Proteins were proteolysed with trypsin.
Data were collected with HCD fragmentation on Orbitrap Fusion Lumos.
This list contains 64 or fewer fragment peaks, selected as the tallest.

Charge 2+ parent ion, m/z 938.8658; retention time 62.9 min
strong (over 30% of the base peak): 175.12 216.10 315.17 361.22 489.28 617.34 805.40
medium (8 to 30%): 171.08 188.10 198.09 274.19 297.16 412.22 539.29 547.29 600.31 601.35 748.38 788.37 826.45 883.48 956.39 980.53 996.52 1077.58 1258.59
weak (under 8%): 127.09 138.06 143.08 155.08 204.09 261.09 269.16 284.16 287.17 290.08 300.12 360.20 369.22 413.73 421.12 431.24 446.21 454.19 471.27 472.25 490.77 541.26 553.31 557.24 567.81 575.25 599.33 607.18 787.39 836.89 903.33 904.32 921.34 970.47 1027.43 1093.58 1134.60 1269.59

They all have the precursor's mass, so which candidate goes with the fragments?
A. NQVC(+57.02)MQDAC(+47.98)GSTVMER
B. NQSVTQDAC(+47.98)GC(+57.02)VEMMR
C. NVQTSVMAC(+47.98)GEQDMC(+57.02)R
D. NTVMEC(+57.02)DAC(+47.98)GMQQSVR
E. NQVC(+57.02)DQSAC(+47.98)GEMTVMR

Answer: D

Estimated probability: 90%
Annotated peaks:
805.40  y7
361.22  y3
617.34  y5
489.28  y4
175.12  y1
216.10  b2
315.17  b3
748.38  y6
297.16  b3-18
274.19  y2
198.09  b2-18
956.39  y8
788.37  y7-17
188.10  a2
600.31  y5-17
287.17  a3
904.32  b8-17
921.34  b8
446.21  b4
472.25  y4-17
575.25  b5
471.27  y4-18
261.09  internal-ME
290.08  internal-EC(+57.02)
421.12  internal-MEC(+57.02)
557.24  b5-18
1027.43  y9
903.33  b8-18
599.33  y5-18
787.39  y7-18